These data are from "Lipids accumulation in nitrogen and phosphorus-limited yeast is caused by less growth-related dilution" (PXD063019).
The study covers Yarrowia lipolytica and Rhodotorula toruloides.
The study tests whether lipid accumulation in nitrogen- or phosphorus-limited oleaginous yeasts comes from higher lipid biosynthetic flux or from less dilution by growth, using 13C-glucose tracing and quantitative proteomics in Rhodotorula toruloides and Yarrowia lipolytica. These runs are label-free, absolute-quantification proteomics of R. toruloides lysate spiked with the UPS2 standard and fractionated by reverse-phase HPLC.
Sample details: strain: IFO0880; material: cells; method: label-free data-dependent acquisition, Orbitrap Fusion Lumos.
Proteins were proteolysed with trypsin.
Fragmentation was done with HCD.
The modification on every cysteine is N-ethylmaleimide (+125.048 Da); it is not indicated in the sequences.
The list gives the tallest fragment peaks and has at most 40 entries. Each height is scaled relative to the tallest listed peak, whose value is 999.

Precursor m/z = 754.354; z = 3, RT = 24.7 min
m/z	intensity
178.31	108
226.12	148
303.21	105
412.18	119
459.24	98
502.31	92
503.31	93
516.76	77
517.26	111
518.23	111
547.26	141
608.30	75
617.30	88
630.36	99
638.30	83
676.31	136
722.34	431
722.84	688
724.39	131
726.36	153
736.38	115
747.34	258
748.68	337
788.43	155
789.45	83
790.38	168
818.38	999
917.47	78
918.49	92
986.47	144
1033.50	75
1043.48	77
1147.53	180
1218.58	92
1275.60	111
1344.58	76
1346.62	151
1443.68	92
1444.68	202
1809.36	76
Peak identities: 226.12 -> internal-PAG; 303.21 -> y2; 412.18 -> internal-PAGAD; 459.24 -> y8++; 502.31 -> y4; 516.76 -> y9++; 547.26 -> b5; 630.36 -> y5; 638.30 -> y12++; 676.31 -> b6; 722.34 -> y14++; 722.84 -> y14++ M+1; 747.34 -> b7; 748.68 -> precursor-NH3+++; 788.43 -> y7; 790.38 -> a8; 818.38 -> b8; 917.47 -> y8; 986.47 -> b10; 1043.48 -> b11; 1147.53 -> y10; 1218.58 -> y11; 1275.60 -> y12; 1344.58 -> b14; 1346.62 -> y13; 1443.68 -> y14
Candidates:
1) RFGADEAAPAGADDESAQAQRK (99%)
Calculated monoisotopic mass: 2260.0469 Da | Matched intensity: 77% | Bond coverage: 14 of 21 | Source protein: Midasin (FGENESH: predicted gene_6.433, A0A0K3CGH4) | Residues: 1014-1035 | Order not shown by the fragments: R1-D5, S16-A17, A19-Q20, R21-K22